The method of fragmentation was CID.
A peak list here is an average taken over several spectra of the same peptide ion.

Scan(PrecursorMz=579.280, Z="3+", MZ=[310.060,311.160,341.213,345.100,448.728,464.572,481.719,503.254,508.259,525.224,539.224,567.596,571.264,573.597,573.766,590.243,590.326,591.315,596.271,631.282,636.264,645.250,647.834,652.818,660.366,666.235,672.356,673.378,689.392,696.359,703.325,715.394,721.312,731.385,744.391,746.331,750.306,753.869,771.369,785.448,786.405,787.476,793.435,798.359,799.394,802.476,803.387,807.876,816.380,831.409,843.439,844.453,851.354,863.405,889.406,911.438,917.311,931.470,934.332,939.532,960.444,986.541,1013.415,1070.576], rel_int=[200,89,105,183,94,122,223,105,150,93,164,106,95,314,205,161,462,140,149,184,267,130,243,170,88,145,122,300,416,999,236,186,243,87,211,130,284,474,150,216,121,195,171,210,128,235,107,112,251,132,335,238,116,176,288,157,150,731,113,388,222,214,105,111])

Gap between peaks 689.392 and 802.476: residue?
The two peaks differ by 113.084; this matches leucine or isoleucine (L/I), residue mass 113.084.

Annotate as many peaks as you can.
  590.326 y5
  689.392 y6
  802.476 y7
  939.532 y8
  1070.576 y9
  647.834 y11++
  696.359 y12++
  464.572 y12+++
  753.869 y13++
  345.100 b3
  666.235 b6
  934.332 b8
  785.448 y7-NH3
  917.311 b8-NH3
  645.250 b11-NH3++
  573.597 parent-NH3+++
  590.243 internal PSHMH
  703.325 internal PSHMHL

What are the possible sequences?
DNDPSHMHLVC(+57.02)LAVK
ID confidence: high